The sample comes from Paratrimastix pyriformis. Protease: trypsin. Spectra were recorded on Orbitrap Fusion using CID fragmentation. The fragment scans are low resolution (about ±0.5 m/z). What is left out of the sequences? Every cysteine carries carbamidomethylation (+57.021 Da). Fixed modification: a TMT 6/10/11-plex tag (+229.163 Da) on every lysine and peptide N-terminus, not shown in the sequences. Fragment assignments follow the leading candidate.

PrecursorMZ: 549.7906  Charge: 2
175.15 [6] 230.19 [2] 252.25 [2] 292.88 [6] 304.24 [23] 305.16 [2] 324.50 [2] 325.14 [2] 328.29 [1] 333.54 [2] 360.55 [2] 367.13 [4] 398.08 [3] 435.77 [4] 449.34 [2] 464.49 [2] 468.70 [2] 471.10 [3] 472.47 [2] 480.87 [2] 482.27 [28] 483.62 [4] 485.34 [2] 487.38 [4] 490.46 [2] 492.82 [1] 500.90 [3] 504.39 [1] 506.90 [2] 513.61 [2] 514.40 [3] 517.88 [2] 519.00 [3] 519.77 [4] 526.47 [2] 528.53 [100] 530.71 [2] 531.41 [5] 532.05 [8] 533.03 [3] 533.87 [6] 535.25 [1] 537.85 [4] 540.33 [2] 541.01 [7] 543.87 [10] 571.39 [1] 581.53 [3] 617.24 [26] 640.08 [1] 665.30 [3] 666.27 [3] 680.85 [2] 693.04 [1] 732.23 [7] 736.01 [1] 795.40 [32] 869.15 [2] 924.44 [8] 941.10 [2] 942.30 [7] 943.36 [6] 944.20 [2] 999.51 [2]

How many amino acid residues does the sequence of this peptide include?
Length: 7 residues.

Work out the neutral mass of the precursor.
1097.567 Da, which is the difference m/z − 1.00728 multiplied by 2.

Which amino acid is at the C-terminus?
R, that is, arginine.

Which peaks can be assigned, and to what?
175.15 y1, 304.24 y2, 617.24 y5, 732.23 y6, 367.13 b1, 482.27 b2, 666.27 b4, 795.40 b5, 924.44 b6

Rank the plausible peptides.
#1 HDALEER (highly likely)

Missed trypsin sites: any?
None present.

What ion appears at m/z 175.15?
m/z 175.15 is due to y1, that is, the last residue (R), charge 1+.

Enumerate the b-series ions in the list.
b1, b2, b4, b5 and b6.